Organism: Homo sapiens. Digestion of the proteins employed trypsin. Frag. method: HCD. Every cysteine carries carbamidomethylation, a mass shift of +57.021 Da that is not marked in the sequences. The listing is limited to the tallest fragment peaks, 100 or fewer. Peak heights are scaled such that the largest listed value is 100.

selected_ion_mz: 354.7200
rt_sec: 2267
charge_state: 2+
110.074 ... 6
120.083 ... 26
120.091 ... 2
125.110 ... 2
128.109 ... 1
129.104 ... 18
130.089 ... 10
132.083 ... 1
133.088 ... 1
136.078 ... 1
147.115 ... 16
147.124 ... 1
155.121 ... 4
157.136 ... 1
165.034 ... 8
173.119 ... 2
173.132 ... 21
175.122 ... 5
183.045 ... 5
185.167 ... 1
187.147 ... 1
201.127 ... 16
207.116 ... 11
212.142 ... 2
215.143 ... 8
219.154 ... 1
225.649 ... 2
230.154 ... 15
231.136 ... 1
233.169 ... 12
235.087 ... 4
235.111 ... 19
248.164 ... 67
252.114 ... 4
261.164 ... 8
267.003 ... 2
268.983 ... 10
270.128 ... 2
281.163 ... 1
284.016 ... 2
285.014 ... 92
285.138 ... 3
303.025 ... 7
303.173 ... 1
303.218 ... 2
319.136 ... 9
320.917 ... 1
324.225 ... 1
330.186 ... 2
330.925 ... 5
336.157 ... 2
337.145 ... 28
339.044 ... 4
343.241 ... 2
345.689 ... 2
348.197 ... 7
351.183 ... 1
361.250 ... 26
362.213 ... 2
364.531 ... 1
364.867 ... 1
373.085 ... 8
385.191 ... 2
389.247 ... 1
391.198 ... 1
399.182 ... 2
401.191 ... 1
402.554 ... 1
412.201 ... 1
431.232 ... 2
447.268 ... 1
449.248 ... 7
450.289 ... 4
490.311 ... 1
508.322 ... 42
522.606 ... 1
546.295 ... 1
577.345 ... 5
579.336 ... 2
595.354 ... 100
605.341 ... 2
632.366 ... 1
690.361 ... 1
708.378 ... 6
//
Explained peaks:
120.083 imm F
129.104 y1-H2O
130.089 y1-NH3
147.115 y1
173.132 a2
187.147 internal IT-CO
201.127 b2
207.116 internal SF-CO
215.143 internal IT
230.154 y2-H2O
231.136 y2-NH3
233.169 internal FI-CO
235.111 internal SF
248.164 y2
261.164 internal FI
330.186 b3-H2O
343.241 y3-H2O
348.197 b3
361.250 y3
362.213 internal FIT
449.248 internal SFIT
490.311 y4-H2O
508.322 y4
577.345 y5-H2O
595.354 y5
Peptide candidates: {"LSFITK": "70%", "ISFLTK": "30%"}
Measured neutral mass: 707.425 Da